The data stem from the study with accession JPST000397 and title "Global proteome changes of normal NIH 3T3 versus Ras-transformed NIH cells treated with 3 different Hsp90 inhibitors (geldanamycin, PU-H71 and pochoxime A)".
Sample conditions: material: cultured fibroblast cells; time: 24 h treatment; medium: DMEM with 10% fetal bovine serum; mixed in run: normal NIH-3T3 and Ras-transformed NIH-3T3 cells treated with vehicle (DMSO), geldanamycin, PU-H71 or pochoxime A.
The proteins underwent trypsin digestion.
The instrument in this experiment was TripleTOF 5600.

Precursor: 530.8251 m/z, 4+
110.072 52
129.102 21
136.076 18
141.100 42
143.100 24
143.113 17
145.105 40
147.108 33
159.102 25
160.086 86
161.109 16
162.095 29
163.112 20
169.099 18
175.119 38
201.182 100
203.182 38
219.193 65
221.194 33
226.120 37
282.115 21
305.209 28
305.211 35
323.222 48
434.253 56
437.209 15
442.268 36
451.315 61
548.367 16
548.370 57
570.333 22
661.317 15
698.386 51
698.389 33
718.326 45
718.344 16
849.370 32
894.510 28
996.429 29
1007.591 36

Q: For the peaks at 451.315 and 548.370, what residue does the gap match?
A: The separation is 97.055, consistent with proline (P) at residue mass 97.053.

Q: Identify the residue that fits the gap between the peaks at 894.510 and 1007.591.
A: Delta = 113.081; match: leucine or isoleucine (L/I) (residue mass 113.084).

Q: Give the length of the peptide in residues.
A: Number of residues: 14.

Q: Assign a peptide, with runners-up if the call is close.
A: [+304.2054]-HQQPVLPAGLQVPK[+304.2054]
Match probability: 99%
Alternative assignments: none in contention

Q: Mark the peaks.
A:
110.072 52 imm H
129.102 21 ?
136.076 18 ?
141.100 42 ?
143.100 24 ?
143.113 17 ?
145.105 40 ?
147.108 33 ?
159.102 25 ?
160.086 86 ?
161.109 16 ?
162.095 29 ?
163.112 20 ?
169.099 18 ?
175.119 38 ?
201.182 100 ?
203.182 38 ?
219.193 65 ?
221.194 33 ?
226.120 37 int(PAG)
282.115 21 ?
305.209 28 ?
305.211 35 whole tag
323.222 48 ?
434.253 56 ?
437.209 15 ?
442.268 36 b1
451.315 61 y1
548.367 16 ?
548.370 57 y2
570.333 22 b2
661.317 15 ?
698.386 51 ?
698.389 33 b3
718.326 45 ?
718.344 16 ?
849.370 32 ?
894.510 28 b5
996.429 29 ?
1007.591 36 b6

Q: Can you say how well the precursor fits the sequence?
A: The theoretical m/z is 530.8255, which gives an error of -0.7 ppm.

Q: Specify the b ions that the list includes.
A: b1, b2, b3, b5 and b6.